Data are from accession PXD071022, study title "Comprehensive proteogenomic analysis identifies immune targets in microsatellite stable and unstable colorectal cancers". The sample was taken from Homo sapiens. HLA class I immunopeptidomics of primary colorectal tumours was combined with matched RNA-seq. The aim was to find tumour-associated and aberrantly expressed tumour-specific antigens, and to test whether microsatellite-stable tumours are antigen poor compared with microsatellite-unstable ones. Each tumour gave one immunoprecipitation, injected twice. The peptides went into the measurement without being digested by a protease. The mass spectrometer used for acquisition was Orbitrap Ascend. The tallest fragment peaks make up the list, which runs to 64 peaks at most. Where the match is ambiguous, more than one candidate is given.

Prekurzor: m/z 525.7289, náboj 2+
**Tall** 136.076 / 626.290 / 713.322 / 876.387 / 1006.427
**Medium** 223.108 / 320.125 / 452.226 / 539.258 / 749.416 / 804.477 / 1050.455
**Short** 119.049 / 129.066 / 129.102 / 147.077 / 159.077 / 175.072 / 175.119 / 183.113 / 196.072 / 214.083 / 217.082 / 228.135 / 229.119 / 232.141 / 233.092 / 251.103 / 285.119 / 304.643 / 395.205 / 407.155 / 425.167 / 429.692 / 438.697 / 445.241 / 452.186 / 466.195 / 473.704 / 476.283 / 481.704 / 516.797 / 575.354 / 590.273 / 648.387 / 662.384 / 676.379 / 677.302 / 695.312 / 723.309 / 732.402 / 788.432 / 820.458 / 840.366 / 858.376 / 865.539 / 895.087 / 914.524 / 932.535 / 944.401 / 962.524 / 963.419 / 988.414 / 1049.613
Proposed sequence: SSYSSSGYGR [99%]
Theoretical neutral mass: 1049.4414 Da
Error: +1.8 ppm
Intensity explained: 68%
Cleavages seen: 9 of 9
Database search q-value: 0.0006
Source protein: Plectin (PLEC, Q15149)
Location: 4657-4666
Species: Homo sapiens
Peak assignments: Y immonium 136.08, a2+ 147.08, b2+ 175.07, y1+ 175.12, int SY-CO 223.11, y2+ 232.14, int SY-H2O 233.09, int SY 251.10, y6-H2O++ 304.64, b3-H2O+ 320.13, y3+ 395.21, b4-H2O+ 407.16, b4+ 425.17, y8-H2O++ 429.69, y8++ 438.70, y4+ 452.23, y9-NH3++ 473.70, y5+ 539.26, y6+ 626.29, y7-H2O+ 695.31, y7+ 713.32, y8-H2O+ 858.38, y8+ 876.39, y9+ 963.42, precursor+ 1050.46